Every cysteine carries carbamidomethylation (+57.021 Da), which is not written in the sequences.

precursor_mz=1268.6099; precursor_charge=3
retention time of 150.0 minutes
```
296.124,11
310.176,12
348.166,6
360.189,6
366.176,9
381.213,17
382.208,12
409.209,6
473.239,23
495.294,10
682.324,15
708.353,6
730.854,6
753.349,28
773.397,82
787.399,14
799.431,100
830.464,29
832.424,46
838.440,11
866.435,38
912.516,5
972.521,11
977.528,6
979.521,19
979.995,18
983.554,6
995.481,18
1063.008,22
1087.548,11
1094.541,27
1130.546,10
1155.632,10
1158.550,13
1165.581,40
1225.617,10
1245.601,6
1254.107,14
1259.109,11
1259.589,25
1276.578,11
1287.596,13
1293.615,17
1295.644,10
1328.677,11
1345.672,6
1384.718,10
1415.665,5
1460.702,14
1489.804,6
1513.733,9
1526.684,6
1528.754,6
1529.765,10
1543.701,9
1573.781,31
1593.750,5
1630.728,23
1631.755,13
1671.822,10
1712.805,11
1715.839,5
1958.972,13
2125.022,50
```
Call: no reliable match
Neutral mass: 3802.808 Da

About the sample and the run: Sample: Mus musculus. The sample: genotype: wild type. Enzyme: trypsin. The peptide ions were fragmented by HCD; the mass spectrometer was Q Exactive Plus.